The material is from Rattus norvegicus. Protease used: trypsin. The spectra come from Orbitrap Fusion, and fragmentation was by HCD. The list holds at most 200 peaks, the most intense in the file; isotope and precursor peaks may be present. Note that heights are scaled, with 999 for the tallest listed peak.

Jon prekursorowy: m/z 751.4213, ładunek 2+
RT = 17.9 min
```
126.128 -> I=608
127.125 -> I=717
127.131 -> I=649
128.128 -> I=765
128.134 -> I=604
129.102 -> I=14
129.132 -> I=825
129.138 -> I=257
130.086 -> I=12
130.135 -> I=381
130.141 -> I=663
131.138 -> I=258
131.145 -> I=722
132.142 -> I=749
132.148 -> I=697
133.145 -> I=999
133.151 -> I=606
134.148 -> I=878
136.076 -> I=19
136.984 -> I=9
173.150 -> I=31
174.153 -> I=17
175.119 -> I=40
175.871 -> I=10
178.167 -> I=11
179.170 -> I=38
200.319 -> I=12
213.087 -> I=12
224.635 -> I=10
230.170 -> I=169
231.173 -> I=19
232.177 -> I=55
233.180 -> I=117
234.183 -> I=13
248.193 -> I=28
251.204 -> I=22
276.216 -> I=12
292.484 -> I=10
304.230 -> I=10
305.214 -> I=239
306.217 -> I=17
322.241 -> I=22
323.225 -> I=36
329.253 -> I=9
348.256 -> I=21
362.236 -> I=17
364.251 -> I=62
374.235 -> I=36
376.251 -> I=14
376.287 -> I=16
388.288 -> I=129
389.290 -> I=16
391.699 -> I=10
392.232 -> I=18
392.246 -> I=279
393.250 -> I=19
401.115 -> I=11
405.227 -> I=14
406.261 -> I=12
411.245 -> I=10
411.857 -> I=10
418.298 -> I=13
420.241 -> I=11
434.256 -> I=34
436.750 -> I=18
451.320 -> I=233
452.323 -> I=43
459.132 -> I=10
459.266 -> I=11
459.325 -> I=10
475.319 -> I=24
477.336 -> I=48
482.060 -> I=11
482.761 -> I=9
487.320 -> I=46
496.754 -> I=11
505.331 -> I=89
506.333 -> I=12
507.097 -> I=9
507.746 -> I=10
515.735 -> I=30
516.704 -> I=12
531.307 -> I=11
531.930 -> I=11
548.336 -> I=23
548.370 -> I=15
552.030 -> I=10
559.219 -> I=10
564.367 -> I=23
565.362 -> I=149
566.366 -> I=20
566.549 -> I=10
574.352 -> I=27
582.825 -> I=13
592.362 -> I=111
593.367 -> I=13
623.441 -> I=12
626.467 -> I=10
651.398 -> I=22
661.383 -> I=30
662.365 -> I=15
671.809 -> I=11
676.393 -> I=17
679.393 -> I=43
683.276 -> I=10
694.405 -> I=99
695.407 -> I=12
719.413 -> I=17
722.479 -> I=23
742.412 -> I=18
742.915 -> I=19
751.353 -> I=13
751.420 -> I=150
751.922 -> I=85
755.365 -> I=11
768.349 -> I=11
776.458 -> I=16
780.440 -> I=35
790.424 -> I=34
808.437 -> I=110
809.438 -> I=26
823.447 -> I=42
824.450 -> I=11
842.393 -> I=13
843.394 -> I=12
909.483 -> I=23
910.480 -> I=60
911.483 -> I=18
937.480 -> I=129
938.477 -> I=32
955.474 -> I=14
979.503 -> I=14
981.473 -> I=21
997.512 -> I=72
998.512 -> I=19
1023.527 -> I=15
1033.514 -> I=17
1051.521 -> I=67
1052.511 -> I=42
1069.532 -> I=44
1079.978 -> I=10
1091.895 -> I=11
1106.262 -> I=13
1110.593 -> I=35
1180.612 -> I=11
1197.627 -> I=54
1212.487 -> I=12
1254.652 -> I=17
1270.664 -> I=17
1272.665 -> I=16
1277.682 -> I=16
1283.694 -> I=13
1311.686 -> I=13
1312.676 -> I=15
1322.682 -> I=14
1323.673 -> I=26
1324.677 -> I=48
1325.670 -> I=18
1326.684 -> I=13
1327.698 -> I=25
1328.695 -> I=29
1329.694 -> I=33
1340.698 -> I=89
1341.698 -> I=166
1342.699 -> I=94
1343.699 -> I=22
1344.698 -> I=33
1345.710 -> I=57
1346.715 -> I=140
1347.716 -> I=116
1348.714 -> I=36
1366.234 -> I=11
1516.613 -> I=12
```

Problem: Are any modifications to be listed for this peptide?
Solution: Yes, the peptide is modified: a TMTpro tag on the N-terminus and a TMTpro tag on K8.

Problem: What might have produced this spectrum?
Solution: (tmtpro)-SLSSEENK(tmtpro) (confidence 99%)

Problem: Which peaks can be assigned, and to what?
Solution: 451.320 -> y1 | 565.362 -> y2 | 694.405 -> y3 | 823.447 -> y4 | 910.480 -> y5 | 997.512 -> y6 | 1110.593 -> y7 | 392.246 -> b1 | 505.331 -> b2 | 592.362 -> b3 | 679.393 -> b4 | 808.437 -> b5 | 937.480 -> b6 | 1051.521 -> b7 | 548.336 -> y2-17 | 676.393 -> y3-18 | 979.503 -> y6-18 | 487.320 -> b2-18 | 574.352 -> b3-18 | 661.383 -> b4-18 | 790.424 -> b5-18 | 1033.514 -> b7-18 | 364.251 -> a1 | 477.336 -> a2 | 564.367 -> a3 | 651.398 -> a4 | 780.440 -> a5 | 909.483 -> a6 | 1023.527 -> a7 | 742.412 -> prec-18^2 | 751.420 -> prec^2 | 305.214 -> tag ion | 126.128 -> reporter | 127.125 -> reporter | 127.131 -> reporter | 128.128 -> reporter | 128.134 -> reporter | 129.132 -> reporter | 129.138 -> reporter | 130.135 -> reporter | 130.141 -> reporter | 131.138 -> reporter | 131.145 -> reporter | 132.142 -> reporter | 132.148 -> reporter | 133.145 -> reporter | 133.151 -> reporter | 134.148 -> reporter | 306.217 -> tag ion iso1 | 393.250 -> b1 iso1 | 452.323 -> y1 iso1 | 506.333 -> b2 iso1 | 566.366 -> y2 iso1 | 593.367 -> b3 iso1 | 695.407 -> y3 iso1 | 742.915 -> prec-18^2 iso1 | 751.922 -> prec^2 iso1 | 809.438 -> b5 iso1 | 824.450 -> y4 iso1 | 911.483 -> y5 iso1 | 938.477 -> b6 iso1 | 998.512 -> y6 iso1

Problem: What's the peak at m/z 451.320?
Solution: The ion y1 accounts for m/z 451.320: the last residue (K), charge 1+.

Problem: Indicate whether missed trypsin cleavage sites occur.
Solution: No, none.

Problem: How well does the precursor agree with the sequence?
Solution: The expected m/z is 751.4213, making the error 0.0 ppm.

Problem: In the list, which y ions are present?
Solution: y1, y2, y3, y4, y5, y6 and y7.